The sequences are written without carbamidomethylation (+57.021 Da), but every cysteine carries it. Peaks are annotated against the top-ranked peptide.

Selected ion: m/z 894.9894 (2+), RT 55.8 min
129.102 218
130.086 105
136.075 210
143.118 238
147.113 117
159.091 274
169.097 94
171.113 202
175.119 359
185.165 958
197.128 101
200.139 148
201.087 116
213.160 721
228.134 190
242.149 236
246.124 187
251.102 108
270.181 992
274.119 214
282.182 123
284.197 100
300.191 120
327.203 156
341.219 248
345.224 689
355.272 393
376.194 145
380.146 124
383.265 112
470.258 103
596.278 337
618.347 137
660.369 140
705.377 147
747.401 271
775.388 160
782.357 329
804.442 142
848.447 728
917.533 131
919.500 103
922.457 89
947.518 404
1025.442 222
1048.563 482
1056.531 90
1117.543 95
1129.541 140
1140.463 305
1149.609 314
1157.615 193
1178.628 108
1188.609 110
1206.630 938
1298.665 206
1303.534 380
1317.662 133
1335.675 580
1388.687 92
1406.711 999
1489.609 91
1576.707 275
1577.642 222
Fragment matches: internal-GI-CO at 143.118, internal-GI at 171.113, y1 at 175.119, a2 at 185.165, internal-AE at 201.087, b2 at 213.160, internal-GIA at 242.149, b3 at 270.181, internal-VGIA at 341.219, y3 at 345.224, a4 at 355.272, b4 at 383.265, y6 at 660.369, y7 at 747.401, y8 at 848.447, y9 at 947.518, y10 at 1048.563, y11 at 1149.609, y12 at 1206.630, y13-H2O at 1317.662, y13 at 1335.675, y14 at 1406.711
Suggested sequence: LVGIAEGTTVTSSLDGLR
Match confidence: confident, 99%
Chemical formula: C76H133N21O28
Monoisotopic mass: 1787.9629 Da
Mass error: +0.8 ppm
Share of listed intensity explained: 60%
Backbone bonds with an ion: 13 of 17
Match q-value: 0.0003
Observed mass: 1787.964 Da
Residues the ladder does not order: L1-V2, S13-D15, G16-L17

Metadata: Proteins were subjected to digestion with trypsin. MS instrument: Q Exactive HF.